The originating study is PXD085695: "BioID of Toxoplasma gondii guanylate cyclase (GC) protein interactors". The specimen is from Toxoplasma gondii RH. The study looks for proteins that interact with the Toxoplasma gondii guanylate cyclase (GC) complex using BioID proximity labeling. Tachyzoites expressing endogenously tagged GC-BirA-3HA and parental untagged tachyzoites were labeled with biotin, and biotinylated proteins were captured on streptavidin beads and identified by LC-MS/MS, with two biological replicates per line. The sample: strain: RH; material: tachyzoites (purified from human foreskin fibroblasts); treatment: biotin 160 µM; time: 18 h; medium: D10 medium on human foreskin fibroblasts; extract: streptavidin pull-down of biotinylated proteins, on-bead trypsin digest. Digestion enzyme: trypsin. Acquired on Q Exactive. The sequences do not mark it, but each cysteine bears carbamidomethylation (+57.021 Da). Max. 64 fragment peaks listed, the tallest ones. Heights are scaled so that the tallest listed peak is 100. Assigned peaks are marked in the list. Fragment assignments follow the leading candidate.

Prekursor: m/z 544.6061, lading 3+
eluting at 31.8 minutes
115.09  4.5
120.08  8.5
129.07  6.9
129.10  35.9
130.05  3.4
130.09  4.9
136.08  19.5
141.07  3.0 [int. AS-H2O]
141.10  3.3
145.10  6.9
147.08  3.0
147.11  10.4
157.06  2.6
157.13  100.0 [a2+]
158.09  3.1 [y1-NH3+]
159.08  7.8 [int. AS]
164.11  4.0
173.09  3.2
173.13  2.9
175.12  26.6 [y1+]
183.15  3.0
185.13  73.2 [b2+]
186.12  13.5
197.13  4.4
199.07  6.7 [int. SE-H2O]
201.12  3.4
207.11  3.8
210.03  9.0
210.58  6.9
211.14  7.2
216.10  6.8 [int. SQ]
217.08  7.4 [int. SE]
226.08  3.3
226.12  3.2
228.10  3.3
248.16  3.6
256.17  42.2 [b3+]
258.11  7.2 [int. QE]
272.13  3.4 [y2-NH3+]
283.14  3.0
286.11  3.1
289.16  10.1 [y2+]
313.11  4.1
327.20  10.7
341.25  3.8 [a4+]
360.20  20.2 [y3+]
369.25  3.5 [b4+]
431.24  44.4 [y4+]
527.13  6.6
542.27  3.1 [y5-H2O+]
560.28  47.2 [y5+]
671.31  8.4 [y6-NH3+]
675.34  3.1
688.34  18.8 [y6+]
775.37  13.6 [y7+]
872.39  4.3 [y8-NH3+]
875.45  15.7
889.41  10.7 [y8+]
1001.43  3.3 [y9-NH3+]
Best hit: ALAIASSENSQEAANR
Match confidence: 0.99
Modified residues: none; Calculated monoisotopic mass: 1630.7911 Da; Precursor error: +3.3 ppm; Bond coverage: 11 of 15; Protein's organism: Toxoplasma gondii; Measured neutral mass: 1630.796 Da; Order not fixed by the main ion series: A1-L2, A5-E8